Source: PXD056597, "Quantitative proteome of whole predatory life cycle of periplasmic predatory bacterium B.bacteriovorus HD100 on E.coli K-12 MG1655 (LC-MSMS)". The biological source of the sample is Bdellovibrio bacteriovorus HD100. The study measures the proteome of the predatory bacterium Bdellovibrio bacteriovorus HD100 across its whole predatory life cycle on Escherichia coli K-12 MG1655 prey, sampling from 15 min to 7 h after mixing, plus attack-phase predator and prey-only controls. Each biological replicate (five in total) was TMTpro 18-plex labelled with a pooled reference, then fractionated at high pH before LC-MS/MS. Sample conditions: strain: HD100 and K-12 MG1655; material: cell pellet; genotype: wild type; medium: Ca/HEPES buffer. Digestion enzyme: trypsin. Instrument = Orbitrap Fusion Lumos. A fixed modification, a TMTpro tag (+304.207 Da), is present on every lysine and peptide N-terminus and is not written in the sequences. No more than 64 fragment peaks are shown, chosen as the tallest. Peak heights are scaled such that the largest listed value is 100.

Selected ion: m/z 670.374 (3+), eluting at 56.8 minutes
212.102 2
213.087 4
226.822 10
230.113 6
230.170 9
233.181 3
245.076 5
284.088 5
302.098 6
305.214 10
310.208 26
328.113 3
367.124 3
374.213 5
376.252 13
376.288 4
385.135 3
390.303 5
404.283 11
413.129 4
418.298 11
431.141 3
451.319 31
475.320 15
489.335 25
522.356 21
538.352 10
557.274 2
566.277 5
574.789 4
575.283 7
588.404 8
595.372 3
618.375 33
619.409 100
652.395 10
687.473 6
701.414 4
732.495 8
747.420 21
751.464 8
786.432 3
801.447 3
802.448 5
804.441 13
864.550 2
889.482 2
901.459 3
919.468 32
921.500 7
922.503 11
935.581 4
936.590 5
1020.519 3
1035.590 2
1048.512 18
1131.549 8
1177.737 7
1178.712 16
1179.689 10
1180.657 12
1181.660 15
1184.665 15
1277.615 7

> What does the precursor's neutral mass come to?
2008.100 Da, the result of (m/z minus 1.00728) times 3.

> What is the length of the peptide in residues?
13 residues.

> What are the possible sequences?
AIEEGDETQLPAK
ID confidence: 99%

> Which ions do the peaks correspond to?
212.10 int TQ-H2O
230.11 int TQ
245.08 int DE
284.09 int EGD-H2O
302.10 int EGD
305.21 intact tag
310.21 y3^2
376.25 b1
431.14 int EEGD
451.32 y1
489.34 b2
522.36 y2
618.38 b3
619.41 y3
732.50 y4
747.42 b4
786.43 b5-H2O
804.44 b5
901.46 b6-H2O
919.47 b6
1020.52 a7
1048.51 b7
1131.55 b8-H2O
1277.62 b9

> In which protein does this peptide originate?
Transcriptional regulator (Bd3830, Q6MGU1), residues 35 to 47.

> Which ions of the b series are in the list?
b1, b2, b3, b4, b5, b6, b7 and b9.

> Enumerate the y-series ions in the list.
y1, y2, y3 and y4.